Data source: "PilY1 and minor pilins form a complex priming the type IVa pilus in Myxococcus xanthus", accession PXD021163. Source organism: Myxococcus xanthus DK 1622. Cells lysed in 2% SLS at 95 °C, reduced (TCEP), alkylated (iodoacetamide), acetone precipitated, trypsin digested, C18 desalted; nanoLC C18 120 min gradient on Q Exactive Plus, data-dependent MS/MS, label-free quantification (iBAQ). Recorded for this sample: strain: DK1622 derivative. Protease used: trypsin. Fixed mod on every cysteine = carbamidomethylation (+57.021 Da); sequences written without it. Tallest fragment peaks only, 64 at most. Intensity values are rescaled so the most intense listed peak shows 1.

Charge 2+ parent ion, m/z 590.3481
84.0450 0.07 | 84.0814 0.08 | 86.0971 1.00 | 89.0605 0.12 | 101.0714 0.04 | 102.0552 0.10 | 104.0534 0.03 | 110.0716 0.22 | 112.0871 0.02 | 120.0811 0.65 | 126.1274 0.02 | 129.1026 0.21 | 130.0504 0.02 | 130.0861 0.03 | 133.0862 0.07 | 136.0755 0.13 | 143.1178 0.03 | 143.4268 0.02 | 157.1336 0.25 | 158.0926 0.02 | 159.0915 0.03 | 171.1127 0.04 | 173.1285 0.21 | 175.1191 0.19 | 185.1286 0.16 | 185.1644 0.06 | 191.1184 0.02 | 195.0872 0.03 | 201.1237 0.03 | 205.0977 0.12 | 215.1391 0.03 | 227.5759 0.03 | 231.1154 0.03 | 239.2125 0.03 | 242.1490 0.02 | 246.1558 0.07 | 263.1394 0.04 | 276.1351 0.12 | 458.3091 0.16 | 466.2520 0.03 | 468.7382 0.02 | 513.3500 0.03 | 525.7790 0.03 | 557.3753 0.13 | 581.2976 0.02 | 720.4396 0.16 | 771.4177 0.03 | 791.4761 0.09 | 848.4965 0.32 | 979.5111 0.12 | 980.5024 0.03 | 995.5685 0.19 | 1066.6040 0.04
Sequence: LAFGAYVGLLR (high)
Mods: none | Elemental formula: C57H90N14O13 | Protein: WD domain G-beta repeat/PBS lyase HEAT-like repeat protein (MXAN_0142, Q1DFZ8) | Protein positions: 1258-1268 | Species: Myxococcus xanthus
Annotated peaks:
84.0450 0.07 none | 84.0814 0.08 none | 86.0971 1.00 imm L/I | 89.0605 0.12 none | 101.0714 0.04 none | 102.0552 0.10 none | 104.0534 0.03 none | 110.0716 0.22 none | 112.0871 0.02 imm R-NH3 | 120.0811 0.65 imm F | 126.1274 0.02 none | 129.1026 0.21 none | 130.0504 0.02 none | 130.0861 0.03 none | 133.0862 0.07 none | 136.0755 0.13 imm Y | 143.1178 0.03 int GL-CO | 143.4268 0.02 none | 157.1336 0.25 a2 | 158.0926 0.02 y1-NH3 | 159.0915 0.03 none | 171.1127 0.04 int GL | 173.1285 0.21 none | 175.1191 0.19 y1 | 185.1286 0.16 b2 | 185.1644 0.06 none | 191.1184 0.02 none | 195.0872 0.03 none | 201.1237 0.03 none | 205.0977 0.12 int FG | 215.1391 0.03 none | 227.5759 0.03 none | 231.1154 0.03 none | 239.2125 0.03 none | 242.1490 0.02 none | 246.1558 0.07 none | 263.1394 0.04 int YV | 276.1351 0.12 int AFG | 458.3091 0.16 y4 | 466.2520 0.03 none | 468.7382 0.02 none | 513.3500 0.03 none | 525.7790 0.03 none | 557.3753 0.13 y5 | 581.2976 0.02 none | 720.4396 0.16 y6 | 771.4177 0.03 none | 791.4761 0.09 y7 | 848.4965 0.32 y8 | 979.5111 0.12 none | 980.5024 0.03 none | 995.5685 0.19 y9 | 1066.6040 0.04 y10